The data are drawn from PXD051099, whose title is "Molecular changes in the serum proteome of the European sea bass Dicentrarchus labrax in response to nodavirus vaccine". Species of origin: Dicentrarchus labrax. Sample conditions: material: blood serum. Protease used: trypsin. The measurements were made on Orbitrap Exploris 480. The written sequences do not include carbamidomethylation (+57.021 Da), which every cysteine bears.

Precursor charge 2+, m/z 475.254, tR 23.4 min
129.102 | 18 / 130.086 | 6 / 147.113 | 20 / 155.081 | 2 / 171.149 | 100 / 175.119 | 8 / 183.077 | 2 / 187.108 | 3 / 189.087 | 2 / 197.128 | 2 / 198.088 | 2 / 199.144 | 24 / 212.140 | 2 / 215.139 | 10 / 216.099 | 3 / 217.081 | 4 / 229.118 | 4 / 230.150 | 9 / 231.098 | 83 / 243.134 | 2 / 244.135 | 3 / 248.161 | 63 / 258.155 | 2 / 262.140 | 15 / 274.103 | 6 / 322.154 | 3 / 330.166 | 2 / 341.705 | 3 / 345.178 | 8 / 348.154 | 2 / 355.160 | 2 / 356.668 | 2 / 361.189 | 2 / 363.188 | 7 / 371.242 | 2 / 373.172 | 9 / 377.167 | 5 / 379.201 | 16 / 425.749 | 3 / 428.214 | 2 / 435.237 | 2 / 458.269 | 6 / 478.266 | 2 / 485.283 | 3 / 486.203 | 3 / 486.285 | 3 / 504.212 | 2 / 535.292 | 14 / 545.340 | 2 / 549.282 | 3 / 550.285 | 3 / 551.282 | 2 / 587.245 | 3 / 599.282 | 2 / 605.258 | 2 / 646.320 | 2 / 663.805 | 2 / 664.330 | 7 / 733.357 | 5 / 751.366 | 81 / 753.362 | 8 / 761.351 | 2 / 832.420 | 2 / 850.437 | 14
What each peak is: 129.102 (y1-H2O), 130.086 (y1-NH3), 147.113 (y1), 171.149 (a2), 187.108 (VS internal), 189.087 (SE-CO internal), 199.144 (b2), 217.081 (SE internal), 230.150 (y2-H2O), 248.161 (y2), 274.103 (SEG internal), 361.189 (y3-H2O), 373.172 (VSEG internal), 379.201 (y3), 478.266 (y4), 535.292 (y5), 646.320 (y6-H2O), 664.330 (y6), 733.357 (y7-H2O), 751.366 (y7), 832.420 (y8-H2O), 850.437 (y8)
Peptide: VVSEGVMTK (near certain)
Modified residues: none; Formula: C40H72N10O14S; Calculated monoisotopic mass: 948.4950 Da; Explained intensity: 64%; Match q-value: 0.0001; Protein match: Complement C3 (LOC127354389, A0A8C4HN87); Location: 915-923; Neutral mass: 948.493 Da